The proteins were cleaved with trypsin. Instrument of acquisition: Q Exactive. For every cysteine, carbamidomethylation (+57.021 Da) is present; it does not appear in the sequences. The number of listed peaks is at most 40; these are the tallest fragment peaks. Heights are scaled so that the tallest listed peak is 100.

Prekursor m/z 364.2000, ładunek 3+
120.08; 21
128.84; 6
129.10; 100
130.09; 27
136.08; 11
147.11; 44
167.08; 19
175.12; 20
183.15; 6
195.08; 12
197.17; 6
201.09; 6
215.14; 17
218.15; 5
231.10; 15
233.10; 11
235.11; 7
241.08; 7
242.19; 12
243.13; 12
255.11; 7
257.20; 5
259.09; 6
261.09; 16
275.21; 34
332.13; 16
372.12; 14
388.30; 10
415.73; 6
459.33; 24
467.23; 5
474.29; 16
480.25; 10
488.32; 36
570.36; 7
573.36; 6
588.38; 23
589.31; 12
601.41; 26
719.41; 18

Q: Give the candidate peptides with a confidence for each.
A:
1. IEEMEAIKK (99%)

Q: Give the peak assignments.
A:
129.10,y1-H2O
130.09,y1-NH3
147.11,y1
215.14,a2
243.13,b2
257.20,y2-H2O
275.21,y2
332.13,int(MEA)
388.30,y3
415.73,y7-H2O 2+
459.33,y4
480.25,y8-H2O 2+
570.36,y5-H2O
588.38,y5
719.41,y6

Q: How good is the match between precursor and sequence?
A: We calculate m/z 364.1986, so the error is +3.8 ppm.

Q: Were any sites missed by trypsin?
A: 1, located after K8.

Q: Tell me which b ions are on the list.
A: b2.